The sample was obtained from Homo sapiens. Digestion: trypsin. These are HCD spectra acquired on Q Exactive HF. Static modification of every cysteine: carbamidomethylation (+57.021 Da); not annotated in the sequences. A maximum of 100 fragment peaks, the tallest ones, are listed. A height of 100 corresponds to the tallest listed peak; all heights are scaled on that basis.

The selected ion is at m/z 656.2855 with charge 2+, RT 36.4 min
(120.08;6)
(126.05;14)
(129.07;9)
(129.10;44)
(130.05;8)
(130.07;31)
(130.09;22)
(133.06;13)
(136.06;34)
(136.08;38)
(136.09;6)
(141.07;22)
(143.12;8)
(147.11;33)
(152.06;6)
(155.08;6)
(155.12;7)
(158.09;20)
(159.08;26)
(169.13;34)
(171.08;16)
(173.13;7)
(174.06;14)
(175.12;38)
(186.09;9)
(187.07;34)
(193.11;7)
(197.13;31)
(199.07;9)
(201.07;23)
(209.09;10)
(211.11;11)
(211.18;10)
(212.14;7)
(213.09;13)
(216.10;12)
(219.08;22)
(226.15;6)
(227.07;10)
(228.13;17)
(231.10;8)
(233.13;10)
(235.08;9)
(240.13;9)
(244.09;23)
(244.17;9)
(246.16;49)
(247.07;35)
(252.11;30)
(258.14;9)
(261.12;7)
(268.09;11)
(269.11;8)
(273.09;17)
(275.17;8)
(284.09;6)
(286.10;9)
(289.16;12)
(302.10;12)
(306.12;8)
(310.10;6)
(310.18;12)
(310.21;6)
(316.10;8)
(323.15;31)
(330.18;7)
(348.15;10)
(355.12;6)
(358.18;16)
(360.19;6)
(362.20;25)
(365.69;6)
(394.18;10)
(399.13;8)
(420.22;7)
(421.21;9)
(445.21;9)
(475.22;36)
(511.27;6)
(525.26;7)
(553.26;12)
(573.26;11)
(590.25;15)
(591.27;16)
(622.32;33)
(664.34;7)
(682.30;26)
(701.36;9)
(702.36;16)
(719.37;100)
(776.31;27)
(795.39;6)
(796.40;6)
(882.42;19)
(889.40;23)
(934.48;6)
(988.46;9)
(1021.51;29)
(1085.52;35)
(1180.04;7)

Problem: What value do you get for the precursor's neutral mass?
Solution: With 1.00728 as the proton mass, (m/z − 1.00728) × 2 = 1310.556 Da.

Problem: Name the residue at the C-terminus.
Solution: It is lysine (K).

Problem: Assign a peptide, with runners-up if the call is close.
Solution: GEDQSIEDQYK (probable, 90%)

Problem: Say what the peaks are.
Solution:
ion	m/z
y(1) +K	147.11
y(2) +Y	310.18
y(4) +DQ	553.26
y(5) +E	682.30
y(6) +I	795.39
y(7) +S	882.42
b(2) +GE	187.07
b(3) +D	302.10
y(1)-H2O	129.10
y(1)-NH3	130.09
y(3)-H2O	420.22
y(3)-NH3	421.21
b(3)-H2O	284.09
a(2)	159.08
Imm-Y	136.08